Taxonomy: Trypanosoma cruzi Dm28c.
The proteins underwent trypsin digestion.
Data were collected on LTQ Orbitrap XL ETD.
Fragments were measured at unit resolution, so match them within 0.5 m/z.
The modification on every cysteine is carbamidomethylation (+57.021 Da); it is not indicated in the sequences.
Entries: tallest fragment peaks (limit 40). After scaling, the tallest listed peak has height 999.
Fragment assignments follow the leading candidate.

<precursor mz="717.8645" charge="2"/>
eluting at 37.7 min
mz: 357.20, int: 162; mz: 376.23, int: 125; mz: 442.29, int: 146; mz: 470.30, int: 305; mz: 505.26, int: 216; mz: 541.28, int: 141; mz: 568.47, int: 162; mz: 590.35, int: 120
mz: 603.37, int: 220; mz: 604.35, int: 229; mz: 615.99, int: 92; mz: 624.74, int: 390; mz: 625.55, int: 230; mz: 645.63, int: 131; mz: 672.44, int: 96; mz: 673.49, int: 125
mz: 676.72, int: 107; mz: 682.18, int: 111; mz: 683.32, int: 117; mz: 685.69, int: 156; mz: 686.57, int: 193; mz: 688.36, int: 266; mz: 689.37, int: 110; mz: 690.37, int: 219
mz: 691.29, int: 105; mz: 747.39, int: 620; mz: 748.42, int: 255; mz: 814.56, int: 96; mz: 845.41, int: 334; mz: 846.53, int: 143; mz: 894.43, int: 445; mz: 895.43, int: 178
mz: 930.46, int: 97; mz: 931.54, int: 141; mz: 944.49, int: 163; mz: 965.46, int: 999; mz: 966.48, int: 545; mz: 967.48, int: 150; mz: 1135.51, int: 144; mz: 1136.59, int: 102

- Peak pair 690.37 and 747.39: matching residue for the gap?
  For a gap of 57.02, the match is glycine (G), with residue mass 57.02.

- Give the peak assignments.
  {"603.37": "y6", "690.37": "y7", "747.39": "y8", "894.43": "y9", "965.46": "y10", "1135.51": "y12", "568.47": "y12^2+", "624.74": "y13^2+", "357.20": "b4", "470.30": "b5", "541.28": "b6", "688.36": "b7", "442.29": "a5", "689.37": "b7 M+1", "691.29": "y7 M+1", "748.42": "y8 M+1", "895.43": "y9 M+1", "966.48": "y10 M+1", "1136.59": "y12 M+1"}

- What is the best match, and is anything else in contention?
  #1 ADIGIAM[Oxidation]GSGTQVAK: very strong, 99%

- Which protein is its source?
  Calcium-transporting ATPase (TCDM_06126, V5BLM1), residues 708 to 722.